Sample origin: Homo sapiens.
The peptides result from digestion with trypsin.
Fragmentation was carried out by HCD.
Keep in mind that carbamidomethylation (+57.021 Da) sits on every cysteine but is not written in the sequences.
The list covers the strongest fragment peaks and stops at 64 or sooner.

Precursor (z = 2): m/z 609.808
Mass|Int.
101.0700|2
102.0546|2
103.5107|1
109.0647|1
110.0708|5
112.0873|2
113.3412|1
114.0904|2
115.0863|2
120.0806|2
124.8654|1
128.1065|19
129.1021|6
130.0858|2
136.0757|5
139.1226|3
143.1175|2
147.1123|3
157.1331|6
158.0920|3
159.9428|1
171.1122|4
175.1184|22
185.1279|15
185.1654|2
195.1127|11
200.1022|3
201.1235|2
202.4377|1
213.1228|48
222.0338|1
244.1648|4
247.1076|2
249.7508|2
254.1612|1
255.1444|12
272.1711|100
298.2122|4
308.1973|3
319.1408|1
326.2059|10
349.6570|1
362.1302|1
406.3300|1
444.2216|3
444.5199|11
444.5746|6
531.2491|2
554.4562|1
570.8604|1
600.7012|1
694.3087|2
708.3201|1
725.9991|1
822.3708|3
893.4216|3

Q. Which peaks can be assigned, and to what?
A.
* 175.1184 = y1 +R
* 272.1711 = y2 +P
* 444.2216 = y4 +GD
* 531.2491 = y5 +S
* 694.3087 = y6 +Y
* 822.3708 = y7 +Q
* 213.1228 = b2 +[Acetyl]-IG
* 326.2059 = b3 +L
* 158.0920 = y1-NH3
* 254.1612 = y2-H2O
* 255.1444 = y2-NH3
* 195.1127 = b2-H2O
* 308.1973 = b3-H2O
* 128.1065 = a1
* 185.1279 = a2
* 298.2122 = a3
* 143.1175 = int GL-CO
* 171.1122 = int GL
* 200.1022 = int AQ
* 101.0700 = immonium Q
* 112.0873 = immonium R-NH3
* 136.0757 = immonium Y

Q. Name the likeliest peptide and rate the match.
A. [Acetyl]-IGLAQYSGDPR
Confidence in the match: 99%

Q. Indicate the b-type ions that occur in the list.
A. b2 and b3.

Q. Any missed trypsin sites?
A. Zero.

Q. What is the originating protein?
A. Collagen alpha-1(XIV) chain (COL14A1, Q05707), residues 197 to 207.

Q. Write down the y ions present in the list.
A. y1, y2, y4, y5, y6 and y7.